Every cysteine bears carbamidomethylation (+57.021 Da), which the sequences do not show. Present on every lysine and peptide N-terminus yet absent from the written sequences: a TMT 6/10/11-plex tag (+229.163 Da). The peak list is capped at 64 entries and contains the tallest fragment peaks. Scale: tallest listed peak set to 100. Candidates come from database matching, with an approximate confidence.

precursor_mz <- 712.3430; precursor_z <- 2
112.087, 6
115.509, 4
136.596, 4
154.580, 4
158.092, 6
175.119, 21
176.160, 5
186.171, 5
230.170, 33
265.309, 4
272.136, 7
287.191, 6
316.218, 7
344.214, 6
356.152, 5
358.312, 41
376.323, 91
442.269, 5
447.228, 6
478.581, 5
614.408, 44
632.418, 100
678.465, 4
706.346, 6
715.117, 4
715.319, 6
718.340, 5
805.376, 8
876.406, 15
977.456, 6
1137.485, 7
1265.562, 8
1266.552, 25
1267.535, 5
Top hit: GPSSCSATGTNR - confident, 99%
Modified residues: only the fixed ones | Monoisotopic mass: 1422.6724 Da | Mass error: -0.7 ppm | Matched intensity: 26% | Protein: Protease 1 (P15636) | Residues: 417-428 | Protein's organism: Achromobacter lyticus | Order not shown by the fragments: P2-C5, G9-N11
Annotated peaks:
230.170,whole tag
175.119,y1
876.406,b7
805.376,b6
272.136,y2-NH3
1137.485,y11
977.456,b8
287.191,b1
447.228,y4
112.087,imm. R-NH3
706.346,y7
158.092,y1-NH3
718.340,b5

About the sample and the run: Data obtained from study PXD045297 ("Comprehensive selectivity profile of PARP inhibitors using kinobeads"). Species: Homo sapiens. Recorded for this sample: material: lysate mix of HEK293, K-562, HepG2 cells and placenta; method: kinobeads pull-down, TMT labelled. The peptides come from proteins digested with trypsin.